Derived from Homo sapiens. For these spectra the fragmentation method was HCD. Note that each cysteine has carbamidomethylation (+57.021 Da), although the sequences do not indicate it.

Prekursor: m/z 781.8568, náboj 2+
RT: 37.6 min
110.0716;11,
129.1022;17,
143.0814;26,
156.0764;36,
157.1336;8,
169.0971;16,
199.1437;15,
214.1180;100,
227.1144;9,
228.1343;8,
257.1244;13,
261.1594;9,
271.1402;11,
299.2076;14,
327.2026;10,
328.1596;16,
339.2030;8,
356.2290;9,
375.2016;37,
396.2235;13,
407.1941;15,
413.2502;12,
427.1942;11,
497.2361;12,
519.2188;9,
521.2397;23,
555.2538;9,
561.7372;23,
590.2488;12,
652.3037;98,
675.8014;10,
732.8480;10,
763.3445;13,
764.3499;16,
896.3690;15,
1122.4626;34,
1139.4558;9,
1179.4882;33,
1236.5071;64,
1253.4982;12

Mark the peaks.
156.0764: y1 +H
227.1144: y2 +A
427.1942: y4 +AE
555.2538: y6 +GA
652.3037: y7 +P
896.3690: y9 +DE
1122.4626: y11 +PE
561.7372: y11 2+
1179.4882: y12 +G
590.2488: y12 2+
1236.5071: y13 +G
143.0814: b2 +AA
214.1180: b3 +A
327.2026: b4 +L
764.3499: b9-H2O
299.2076: a4
228.1343: internal LGG
497.2361: internal PGAAEA
110.0716: Imm-H

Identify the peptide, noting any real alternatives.
- AAALGGPEDEPGAAEAH [firm, 99%]